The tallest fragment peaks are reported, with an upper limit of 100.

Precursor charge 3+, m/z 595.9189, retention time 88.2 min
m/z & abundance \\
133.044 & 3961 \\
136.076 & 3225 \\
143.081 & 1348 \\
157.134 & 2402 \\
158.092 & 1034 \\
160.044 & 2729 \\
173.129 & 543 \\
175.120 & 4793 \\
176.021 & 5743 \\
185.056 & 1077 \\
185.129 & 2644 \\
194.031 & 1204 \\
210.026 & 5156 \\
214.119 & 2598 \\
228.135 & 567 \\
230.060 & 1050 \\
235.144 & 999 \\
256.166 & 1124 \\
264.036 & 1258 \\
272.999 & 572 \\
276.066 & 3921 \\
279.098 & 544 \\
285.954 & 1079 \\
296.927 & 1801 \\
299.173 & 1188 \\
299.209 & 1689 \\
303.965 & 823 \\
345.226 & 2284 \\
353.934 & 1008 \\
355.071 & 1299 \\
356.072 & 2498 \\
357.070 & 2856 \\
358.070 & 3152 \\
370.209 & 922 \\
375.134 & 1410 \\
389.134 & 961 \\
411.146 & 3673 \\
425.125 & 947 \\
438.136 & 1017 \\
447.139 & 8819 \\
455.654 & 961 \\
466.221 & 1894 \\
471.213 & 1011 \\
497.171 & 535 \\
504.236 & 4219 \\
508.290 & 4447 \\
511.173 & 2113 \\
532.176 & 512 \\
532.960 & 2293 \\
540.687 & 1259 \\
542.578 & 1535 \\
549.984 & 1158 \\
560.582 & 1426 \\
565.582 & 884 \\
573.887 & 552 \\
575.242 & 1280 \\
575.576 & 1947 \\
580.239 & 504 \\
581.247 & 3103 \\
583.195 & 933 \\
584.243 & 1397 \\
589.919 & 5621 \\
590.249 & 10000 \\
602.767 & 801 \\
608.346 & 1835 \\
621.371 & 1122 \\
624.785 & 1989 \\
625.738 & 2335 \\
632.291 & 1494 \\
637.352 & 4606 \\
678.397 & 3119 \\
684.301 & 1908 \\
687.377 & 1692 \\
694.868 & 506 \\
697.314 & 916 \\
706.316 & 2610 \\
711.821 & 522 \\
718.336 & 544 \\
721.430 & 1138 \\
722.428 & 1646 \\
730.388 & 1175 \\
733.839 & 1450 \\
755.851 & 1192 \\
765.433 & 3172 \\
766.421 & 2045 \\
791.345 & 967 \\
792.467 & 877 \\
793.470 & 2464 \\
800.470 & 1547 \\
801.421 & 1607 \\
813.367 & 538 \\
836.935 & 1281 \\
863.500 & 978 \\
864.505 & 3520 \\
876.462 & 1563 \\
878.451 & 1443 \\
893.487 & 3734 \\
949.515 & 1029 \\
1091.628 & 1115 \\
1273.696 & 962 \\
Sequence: C(cam)DVYTTDQSGLYGIR with a calcium ion in place of two protons (+37.947 Da); the site is not settled (confidence 90%)
Explained peaks: 175.12 (y1); 345.23 (y3); 508.29 (y4); 621.37 (y5); 678.40 (y6); 765.43 (y7); 893.49 (y8); 624.79 (y11(2+)); 706.32 (y12(2+)); 471.21 (y12(3+)); 755.85 (y13(2+)); 504.24 (y13(3+)); 813.37 (y14(2+)); 542.58 (y14(3+)); 276.07 (b2); 375.13 (b3); 158.09 (y1-NH3); 876.46 (y8-NH3); 697.31 (y12-H2O(2+)); 133.04 (a1); 589.92 (parent-H2O(3+)); 590.25 (parent-NH3(3+)); 136.08 (imm Y)

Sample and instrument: Proteins were proteolysed with trypsin. Instrument: Q Exactive.